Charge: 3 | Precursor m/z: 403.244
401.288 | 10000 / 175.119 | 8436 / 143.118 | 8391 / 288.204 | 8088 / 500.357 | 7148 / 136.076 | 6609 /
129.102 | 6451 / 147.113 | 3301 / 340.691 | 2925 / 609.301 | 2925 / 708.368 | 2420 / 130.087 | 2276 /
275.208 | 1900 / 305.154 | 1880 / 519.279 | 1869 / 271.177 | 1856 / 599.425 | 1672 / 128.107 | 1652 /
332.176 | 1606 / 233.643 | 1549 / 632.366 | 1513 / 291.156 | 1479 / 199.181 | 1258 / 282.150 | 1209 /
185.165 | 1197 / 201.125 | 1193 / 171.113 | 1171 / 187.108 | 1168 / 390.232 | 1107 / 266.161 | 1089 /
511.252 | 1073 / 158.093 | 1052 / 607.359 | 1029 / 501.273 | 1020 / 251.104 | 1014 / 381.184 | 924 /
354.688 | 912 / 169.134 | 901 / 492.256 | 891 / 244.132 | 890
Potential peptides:
  HKDIDVVIIR: firm, 98%
PTMs: none; Calculated mass: 1206.7085 Da; Cleavages seen: 6 of 9; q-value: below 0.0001; From protein: Isocitrate dehydrogenase (100329146, D2Y061); Position in protein: 160-169; Taxon: Bombyx mori; Observed mass: 1206.710 Da; Order taken from the database: H1-K2, D3-D5
Matched peaks: 158.093 -> y1-17; 175.119 -> y1; 244.132 -> KD internal; 266.161 -> b2; 271.177 -> y2-17; 288.204 -> y2; 305.154 -> b5(2+); 354.688 -> b6(2+); 401.288 -> y3; 500.357 -> y4; 599.425 -> y5; 609.301 -> b5; 708.368 -> b6

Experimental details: Sampled organism(s): Bombyx mori. The enzyme used for digestion was trypsin. The peptide ions were fragmented by HCD; the mass spectrometer was Orbitrap Exploris 480.